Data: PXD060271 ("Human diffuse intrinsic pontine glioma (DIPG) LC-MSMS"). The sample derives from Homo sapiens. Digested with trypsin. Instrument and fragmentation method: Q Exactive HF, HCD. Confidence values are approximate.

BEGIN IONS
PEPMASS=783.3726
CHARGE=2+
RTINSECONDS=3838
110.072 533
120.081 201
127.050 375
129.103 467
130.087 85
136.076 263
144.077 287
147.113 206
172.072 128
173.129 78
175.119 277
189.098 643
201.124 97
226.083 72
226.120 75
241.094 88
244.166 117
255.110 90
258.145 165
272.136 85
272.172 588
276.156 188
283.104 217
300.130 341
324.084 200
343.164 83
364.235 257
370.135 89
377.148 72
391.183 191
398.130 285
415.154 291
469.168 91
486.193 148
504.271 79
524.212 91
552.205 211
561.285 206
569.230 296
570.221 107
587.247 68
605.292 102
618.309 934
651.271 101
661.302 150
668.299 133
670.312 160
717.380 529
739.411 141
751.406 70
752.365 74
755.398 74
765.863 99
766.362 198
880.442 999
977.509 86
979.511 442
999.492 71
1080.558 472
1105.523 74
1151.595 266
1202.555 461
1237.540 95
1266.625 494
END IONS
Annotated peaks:
- y1, 147.113
- y2, 276.156
- y3, 391.183
- y4, 504.271
- y5, 561.285
- y6, 618.309
- y7, 717.380
- y8, 880.442
- y9, 979.511
- y10, 1080.558
- y11, 1151.595
- y12, 1266.625
- b1, 172.072
- b2, 300.130
- b3, 415.154
- b4, 486.193
- b5, 587.247
- y1-H2O, 129.103
- y1-NH3, 130.087
- y2-H2O, 258.145
- b2-NH3, 283.104
- b3-NH3, 398.130
- b4-NH3, 469.168
- b5-H2O, 569.230
- b5-NH3, 570.221
- b6-H2O, 668.299
- a1, 144.077
- a2, 272.136
- int. TV-CO, 173.129
- int. TV, 201.124
- int. GGLD, 343.164
- Imm-Y, 136.076
First choice: (cam)-NQDATVYVGGLDEK
Probability correct: 70%